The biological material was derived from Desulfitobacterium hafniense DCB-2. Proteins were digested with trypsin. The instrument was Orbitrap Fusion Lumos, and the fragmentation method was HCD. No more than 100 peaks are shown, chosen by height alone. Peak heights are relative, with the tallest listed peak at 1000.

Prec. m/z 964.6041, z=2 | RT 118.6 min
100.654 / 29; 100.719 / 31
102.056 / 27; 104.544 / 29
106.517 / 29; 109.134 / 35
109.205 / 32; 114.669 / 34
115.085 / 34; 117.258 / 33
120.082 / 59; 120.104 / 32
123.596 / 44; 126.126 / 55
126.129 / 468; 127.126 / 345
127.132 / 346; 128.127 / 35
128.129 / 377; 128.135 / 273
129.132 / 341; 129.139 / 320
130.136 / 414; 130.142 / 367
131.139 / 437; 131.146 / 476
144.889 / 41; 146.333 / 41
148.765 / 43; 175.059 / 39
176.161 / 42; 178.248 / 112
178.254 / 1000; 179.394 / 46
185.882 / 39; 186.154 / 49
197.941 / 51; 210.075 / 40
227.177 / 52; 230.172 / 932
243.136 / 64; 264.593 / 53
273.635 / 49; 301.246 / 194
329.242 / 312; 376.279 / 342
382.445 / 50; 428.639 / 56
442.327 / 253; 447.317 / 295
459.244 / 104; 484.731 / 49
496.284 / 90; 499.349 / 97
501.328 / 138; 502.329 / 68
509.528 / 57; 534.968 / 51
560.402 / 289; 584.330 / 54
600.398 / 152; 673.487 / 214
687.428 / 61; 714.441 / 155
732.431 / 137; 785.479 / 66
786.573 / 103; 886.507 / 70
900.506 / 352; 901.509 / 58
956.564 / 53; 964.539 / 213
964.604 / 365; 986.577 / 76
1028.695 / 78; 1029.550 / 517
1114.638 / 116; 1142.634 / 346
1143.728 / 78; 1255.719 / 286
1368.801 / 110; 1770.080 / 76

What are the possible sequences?
(+229.16)-VLGTNADELILLAK(+229.16)
Match probability: 0.99
Not ruled out: -

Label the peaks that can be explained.
102.056: Imm-E
126.126: reporter
126.129: reporter
127.126: reporter
127.132: reporter
128.127: reporter
128.129: reporter
128.135: reporter
129.132: reporter
129.139: reporter
130.136: reporter
130.142: reporter
131.139: reporter
131.146: reporter
227.177: internal-LI
230.172: intact tag
243.136: internal-EL
301.246: a1
329.242: b1
376.279: y1
442.327: b2
447.317: y2
499.349: b3
560.402: y3
600.398: b4
673.487: y4
714.441: b5
785.479: b6
786.573: y5
900.506: b7
901.509: b7+i
964.604: precursor²⁺
1028.695: y7
1029.550: b8
1114.638: a9
1142.634: b9
1143.728: y8
1255.719: b10
1368.801: b11

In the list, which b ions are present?
b1, b2, b3, b4, b5, b6, b7, b8, b9, b10 and b11.

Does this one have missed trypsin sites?
None.

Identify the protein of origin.
Transcriptional regulator, XRE family (Dhaf_0650, B8FVS9), residues 56 to 69.

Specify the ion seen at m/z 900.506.
For m/z 900.506, the assignment is b7: the first 7 residues (VLGTNAD), charge 1+.